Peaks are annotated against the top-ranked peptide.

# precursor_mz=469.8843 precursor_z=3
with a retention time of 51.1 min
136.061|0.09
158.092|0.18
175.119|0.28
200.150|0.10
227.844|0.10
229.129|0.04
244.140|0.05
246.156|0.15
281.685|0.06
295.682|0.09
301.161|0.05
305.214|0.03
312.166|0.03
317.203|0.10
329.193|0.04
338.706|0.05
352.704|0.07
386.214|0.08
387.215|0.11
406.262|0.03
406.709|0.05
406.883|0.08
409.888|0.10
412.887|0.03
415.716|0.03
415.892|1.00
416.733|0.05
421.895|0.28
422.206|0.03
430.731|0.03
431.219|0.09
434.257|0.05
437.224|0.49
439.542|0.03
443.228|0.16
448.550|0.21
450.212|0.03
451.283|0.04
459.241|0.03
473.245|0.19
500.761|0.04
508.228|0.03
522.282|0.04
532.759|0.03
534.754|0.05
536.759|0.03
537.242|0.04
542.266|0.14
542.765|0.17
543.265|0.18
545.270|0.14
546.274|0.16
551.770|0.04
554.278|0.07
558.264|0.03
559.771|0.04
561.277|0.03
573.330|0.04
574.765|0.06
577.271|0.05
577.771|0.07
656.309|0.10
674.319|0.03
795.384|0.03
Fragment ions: 175.119 [y1 +R], 246.156 [y2 +A], 450.212 [y4 +GM(+15.99)], 537.242 [y5 +S], 434.257 [b1 +(+304.21)-E], 295.682 [b2++ +R], 352.704 [b3++ +N], 508.228 [b6++ +S(+79.97)SG], 158.092 [y1-NH3], 229.129 [y2-NH3], 329.193 [y3-CH4SO], 386.214 [y4-CH4SO], 473.245 [y5-CH4SO], 573.330 [b2-NH3], 387.215 [b4-H3PO4++], 430.731 [b5-H3PO4++], 459.241 [b6-H3PO4++], 532.759 [b7-H3PO4++], 406.262 [a1], 437.224 [prec-H3PO4+++], 448.550 [prec-CH4SO+++], 305.214 [whole tag]
Peptide candidates:
1) (+304.21)-ERNS(+79.97)SGM(+15.99)AR (prob. 98%)
Modifications: a TMTpro tag on the N-terminus, phosphorylation on S4 and oxidation on M7 | Formula: C45[13C]7H92N17[15N]2O22PS | Intensity explained: 36% | Bond coverage: 8 of 8 | Protein match: Protein DEK (DEK, P35659) | Residues: 207-215 | Measured neutral mass: 1406.631 Da

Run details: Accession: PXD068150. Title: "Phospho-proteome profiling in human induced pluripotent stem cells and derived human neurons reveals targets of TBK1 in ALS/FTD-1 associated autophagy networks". Biological source: Homo sapiens. Sample details: method: TMTpro 18-plex, Orbitrap HCD MS2. Protein digestion was performed with trypsin. Fragmented by HCD.